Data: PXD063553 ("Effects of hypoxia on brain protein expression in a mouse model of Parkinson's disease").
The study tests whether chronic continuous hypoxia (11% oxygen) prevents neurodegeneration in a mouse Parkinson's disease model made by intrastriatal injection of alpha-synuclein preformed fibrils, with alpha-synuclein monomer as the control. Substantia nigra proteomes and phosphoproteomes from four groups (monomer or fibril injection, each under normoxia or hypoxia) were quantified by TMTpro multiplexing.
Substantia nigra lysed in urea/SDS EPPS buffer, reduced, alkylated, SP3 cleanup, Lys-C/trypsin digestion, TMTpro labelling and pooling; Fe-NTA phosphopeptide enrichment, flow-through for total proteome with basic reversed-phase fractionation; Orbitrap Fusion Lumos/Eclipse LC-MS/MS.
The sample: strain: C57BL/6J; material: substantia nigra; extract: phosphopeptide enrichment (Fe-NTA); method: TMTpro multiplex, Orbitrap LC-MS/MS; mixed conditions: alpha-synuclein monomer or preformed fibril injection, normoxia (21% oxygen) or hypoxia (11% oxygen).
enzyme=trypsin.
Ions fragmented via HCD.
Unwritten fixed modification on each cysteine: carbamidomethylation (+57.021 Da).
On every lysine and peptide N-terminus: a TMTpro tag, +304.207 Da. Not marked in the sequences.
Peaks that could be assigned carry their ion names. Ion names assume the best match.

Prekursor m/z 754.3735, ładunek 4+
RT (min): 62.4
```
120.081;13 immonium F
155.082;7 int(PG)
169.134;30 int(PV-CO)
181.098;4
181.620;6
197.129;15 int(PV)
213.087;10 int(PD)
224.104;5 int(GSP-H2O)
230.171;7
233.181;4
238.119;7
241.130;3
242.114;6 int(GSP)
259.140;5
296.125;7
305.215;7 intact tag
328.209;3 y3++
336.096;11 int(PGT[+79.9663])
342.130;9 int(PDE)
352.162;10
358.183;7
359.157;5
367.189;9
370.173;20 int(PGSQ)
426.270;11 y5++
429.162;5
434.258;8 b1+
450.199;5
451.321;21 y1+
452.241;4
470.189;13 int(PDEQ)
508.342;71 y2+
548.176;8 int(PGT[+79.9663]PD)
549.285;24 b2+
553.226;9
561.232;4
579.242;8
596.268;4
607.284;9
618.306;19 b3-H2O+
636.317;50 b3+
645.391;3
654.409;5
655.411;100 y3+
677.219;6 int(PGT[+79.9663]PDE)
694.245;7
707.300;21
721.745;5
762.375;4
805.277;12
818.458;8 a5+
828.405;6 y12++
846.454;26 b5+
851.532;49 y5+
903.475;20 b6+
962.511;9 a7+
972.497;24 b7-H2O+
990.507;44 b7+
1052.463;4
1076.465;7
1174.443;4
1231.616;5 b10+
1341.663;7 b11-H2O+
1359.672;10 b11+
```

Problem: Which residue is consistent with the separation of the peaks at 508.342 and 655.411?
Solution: The step is 147.069; phenylalanine (F) has residue mass 147.068 and matches it.

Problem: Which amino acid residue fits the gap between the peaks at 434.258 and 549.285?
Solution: A residue mass of 115.027, that of aspartate (D), matches the observed gap of 115.027.

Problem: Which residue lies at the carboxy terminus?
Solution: That is lysine (K).

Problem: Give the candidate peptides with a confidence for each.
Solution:
1) EDSPLGSPGSQPGT[+79.9663]PDEQPVFGK [almost certain]

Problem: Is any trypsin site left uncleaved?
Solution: No.